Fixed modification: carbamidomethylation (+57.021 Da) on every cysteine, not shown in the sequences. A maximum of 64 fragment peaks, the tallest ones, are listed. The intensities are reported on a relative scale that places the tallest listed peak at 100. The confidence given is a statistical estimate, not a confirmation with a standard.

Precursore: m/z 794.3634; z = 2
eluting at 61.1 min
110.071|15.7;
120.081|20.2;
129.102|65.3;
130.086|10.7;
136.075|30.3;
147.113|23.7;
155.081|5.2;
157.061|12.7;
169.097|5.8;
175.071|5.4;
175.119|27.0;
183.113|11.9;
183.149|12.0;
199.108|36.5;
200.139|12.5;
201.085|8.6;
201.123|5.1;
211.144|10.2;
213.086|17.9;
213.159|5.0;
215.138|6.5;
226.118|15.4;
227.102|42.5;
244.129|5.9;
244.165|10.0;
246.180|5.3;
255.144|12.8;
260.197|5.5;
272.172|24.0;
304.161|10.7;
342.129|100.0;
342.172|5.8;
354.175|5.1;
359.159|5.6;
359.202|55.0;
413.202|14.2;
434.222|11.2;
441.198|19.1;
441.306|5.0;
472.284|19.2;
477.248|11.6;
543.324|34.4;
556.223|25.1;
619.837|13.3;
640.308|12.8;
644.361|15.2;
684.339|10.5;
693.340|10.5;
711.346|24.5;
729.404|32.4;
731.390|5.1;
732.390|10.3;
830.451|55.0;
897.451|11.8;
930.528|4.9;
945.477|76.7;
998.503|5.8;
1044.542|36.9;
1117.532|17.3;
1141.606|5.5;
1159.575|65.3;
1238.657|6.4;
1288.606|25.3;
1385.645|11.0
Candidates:
- SDPEDVDTWAISPR (confident)
PTMs: none; Molecular formula: C68H102N18O26; Precursor error: -5.7 ppm; Bond coverage: 12 of 13; Organism: Homo sapiens; Observed mass: 1586.712 Da; Residues whose order the peaks leave open: S1-D2
What each peak is: 175.119 -> y1, 272.172 -> y2, 359.202 -> y3, 472.284 -> y4, 543.324 -> y5, 729.404 -> y6, 830.451 -> y7, 945.477 -> y8, 1044.542 -> y9, 1159.575 -> y10, 1288.606 -> y11, 1385.645 -> y12, 693.340 -> y12++, 255.144 -> y2-NH3, 342.172 -> y3-NH3, 684.339 -> y12-H2O++, 175.071 -> a2, 183.113 -> int. IS-H2O, 199.108 -> int. PE-CO, 201.123 -> int. IS, 213.086 -> int. DP, 227.102 -> int. PE, 342.129 -> int. DPE, 441.198 -> int. PEDV, 556.223 -> int. PEDVD

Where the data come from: Sample: Homo sapiens. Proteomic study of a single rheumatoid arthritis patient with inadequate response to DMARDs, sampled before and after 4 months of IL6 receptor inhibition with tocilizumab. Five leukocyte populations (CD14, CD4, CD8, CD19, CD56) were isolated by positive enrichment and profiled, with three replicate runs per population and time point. Sample details: clinical group: rheumatoid arthritis; material: CD4+ T cells; treatment: tocilizumab; time: 4 months; method: LC-MS/MS Q Exactive. Fragmentation: HCD.